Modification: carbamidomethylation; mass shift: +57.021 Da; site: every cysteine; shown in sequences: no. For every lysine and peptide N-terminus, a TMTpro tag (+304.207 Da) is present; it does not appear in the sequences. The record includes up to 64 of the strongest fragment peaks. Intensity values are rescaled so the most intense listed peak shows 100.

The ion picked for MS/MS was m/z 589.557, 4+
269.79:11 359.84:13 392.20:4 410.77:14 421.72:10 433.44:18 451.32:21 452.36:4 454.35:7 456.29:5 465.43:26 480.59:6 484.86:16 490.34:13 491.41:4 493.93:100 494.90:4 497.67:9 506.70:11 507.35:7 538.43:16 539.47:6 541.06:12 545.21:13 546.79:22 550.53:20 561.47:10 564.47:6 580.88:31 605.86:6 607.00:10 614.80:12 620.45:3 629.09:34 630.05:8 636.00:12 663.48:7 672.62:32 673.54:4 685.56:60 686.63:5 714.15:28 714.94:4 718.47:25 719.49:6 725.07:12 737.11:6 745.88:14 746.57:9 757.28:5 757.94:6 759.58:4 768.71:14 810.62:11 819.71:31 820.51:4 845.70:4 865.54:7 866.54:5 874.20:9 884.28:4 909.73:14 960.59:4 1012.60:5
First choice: unidentified
Precursor neutral mass: 2354.199 Da

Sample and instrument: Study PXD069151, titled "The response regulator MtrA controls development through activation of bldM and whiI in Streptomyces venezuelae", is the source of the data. The sample was taken from Streptomyces venezuelae. The sample: strain: NRRL B-65442; material: mycelium from agar colonies; time: 5 days; mixed channels: wild type and mtrA deletion, each on MYM agar and R2YE agar; genome: NZ_CP018074.1. Peptides were generated by digestion with trypsin. The spectra come from Orbitrap Eclipse, and fragmentation was by CID. MS2 resolution: low (0.5 m/z tolerance).